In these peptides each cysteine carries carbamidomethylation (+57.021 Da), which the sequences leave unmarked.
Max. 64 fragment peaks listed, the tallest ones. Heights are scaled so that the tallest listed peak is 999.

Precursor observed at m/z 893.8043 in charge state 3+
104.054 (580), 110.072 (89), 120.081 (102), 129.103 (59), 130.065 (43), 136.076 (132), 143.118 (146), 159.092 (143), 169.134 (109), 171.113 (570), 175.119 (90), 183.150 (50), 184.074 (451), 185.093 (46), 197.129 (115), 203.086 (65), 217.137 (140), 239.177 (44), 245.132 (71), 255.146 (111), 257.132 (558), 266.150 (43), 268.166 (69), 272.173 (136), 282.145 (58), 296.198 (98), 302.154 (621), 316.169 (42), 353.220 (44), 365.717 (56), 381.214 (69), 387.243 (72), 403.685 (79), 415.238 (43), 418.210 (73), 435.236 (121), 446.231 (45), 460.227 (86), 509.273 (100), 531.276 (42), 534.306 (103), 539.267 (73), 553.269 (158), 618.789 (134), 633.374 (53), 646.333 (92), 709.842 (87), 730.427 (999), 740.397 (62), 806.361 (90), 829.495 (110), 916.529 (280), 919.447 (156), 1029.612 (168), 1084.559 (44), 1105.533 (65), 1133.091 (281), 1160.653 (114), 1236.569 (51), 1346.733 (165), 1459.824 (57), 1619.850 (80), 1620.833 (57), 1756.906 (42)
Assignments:
- 175.119: y1
- 272.173: y2
- 435.236: y3
- 534.306: y4
- 633.374: y5
- 730.427: y6
- 365.717: y6 2+
- 829.495: y7
- 916.529: y8
- 1029.612: y9
- 1160.653: y10
- 1346.733: y11
- 1459.824: y12
- 1619.850: y13
- 1756.906: y14
- 1084.559: y18 2+
- 1133.091: y19 2+
- 171.113: b2
- 302.154: b3
- 415.238: b4
- 255.146: y2-NH3
- 418.210: y3-NH3
- 143.118: a2
- 387.243: a4
- 169.134: int VP-CO
- 185.093: int PS
- 197.129: int VP
- 203.086: int AM
- 217.137: int ML-CO
- 245.132: int ML
- 282.145: int PPS
- 296.198: int VPV
- 316.169: int AML
- 381.214: int PPSV
- 509.273: int PPSVQ
- 646.333: int PPSVQH
- 104.054: immonium M
- 110.072: immonium H
- 136.076: immonium Y
- 159.092: immonium W
Ranking:
- VAMLPPSVQHCIWMLSVPVVYPR - secure
Elemental formula: C124H195N31O29S3
Error: +0.4 ppm
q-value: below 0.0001
From protein: Fso1 (so, Q7SDK1)
Residues: 999-1021
Observed mass: 2678.391 Da
Order taken from the database: V1-A2, P6-Q9

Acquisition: Organism of origin: Neurospora crassa. Sample details: strain: FGSC 2489; genotype: wild type; medium: Vogel's salts, pre-grown on 2% sucrose; treatment: D-xylose; dose: 2 mM; time: 2 minute. Proteolysis was carried out with trypsin. Spectrometer: Q Exactive.